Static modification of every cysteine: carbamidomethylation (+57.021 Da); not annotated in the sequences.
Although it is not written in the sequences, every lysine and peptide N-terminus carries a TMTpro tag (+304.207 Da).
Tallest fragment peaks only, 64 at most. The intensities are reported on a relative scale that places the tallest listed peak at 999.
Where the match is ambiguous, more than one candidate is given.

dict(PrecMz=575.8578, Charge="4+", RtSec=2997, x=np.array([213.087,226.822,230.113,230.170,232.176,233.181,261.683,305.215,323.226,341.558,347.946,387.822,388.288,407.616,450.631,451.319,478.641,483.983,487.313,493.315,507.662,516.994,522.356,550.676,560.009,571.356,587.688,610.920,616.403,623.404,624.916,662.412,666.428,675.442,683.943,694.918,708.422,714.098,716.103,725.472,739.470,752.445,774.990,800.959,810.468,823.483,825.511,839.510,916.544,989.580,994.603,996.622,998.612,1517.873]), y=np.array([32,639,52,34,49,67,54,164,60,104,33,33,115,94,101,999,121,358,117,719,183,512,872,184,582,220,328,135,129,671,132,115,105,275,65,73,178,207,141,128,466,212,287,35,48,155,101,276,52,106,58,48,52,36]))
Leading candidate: RKELITQAETAK (0.99)
Modified residues: only the fixed ones | Formula: C83[13C]21H181N21[15N]6O29 | Calculated monoisotopic mass: 2299.4045 Da | Mass error: -1.1 ppm | Share of listed intensity explained: 63% | Cleavages seen: 8 of 11 | Source protein: Serine--tRNA ligase (serS, Q6MRK1) | Organism: Bdellovibrio bacteriovorus | Observed mass: 2299.402 Da
Ion assignments:
mz,ion
451.32,y1 +K
522.36,y2 +A
261.68,y2^2+
623.40,y3 +T
752.45,y4 +E
823.48,y5 +A
341.56,b3^3+ +RKE
624.92,b5^2+ +LI
675.44,b6^2+ +T
450.63,b6^3+
739.47,b7^2+ +Q
493.32,b7^3+
774.99,b8^2+ +A
516.99,b8^3+
839.51,b9^2+ +E
560.01,b9^3+
616.40,b5-17^2+
916.54,b11-18^2+
571.36,precursor-18^4+
230.11,TQ internal
305.22,whole tag

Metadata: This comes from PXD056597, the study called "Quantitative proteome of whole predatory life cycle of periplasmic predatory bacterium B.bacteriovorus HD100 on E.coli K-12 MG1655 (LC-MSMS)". The material is from Bdellovibrio bacteriovorus HD100. Conditions of this sample: strain: HD100 and K-12 MG1655; material: cell pellet; genotype: wild type; medium: Ca/HEPES buffer. The digest was prepared with trypsin. Note that the instrument was Orbitrap Fusion Lumos.